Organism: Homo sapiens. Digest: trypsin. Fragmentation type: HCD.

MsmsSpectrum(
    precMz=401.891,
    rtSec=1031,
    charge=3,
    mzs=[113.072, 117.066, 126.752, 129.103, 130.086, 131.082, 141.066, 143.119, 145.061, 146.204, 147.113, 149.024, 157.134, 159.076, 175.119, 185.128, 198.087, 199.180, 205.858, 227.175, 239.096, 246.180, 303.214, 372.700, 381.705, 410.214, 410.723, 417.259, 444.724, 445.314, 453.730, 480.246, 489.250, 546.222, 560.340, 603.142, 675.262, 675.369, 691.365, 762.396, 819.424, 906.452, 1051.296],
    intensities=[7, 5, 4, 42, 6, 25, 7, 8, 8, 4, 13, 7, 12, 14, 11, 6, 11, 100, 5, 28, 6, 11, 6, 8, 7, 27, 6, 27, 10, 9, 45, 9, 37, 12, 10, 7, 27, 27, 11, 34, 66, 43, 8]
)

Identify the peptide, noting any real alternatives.
LLASGSDDAKVK (0.99)

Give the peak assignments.
117.07: internal-SG-28, 129.10: y1-18, 130.09: y1-17, 131.08: internal-AS-28, 141.07: internal-AS-18, 145.06: internal-SG, 147.11: y1, 157.13: internal-LA-28, 159.08: internal-AS, 185.13: internal-LA, 199.18: a2, 227.18: b2, 246.18: y2, 372.70: y7-18^2+, 381.71: y7^2+, 410.21: y8^2+, 444.72: y9-18^2+, 445.31: y4, 453.73: y9^2+, 480.25: y10-18^2+, 489.25: y10^2+, 560.34: y5, 675.37: y6, 762.40: y7, 819.42: y8, 906.45: y9

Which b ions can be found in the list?
b2.

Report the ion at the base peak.
The ion at m/z 199.180 is a2, corresponding to the first 2 residues (LL), charge 1+, minus CO.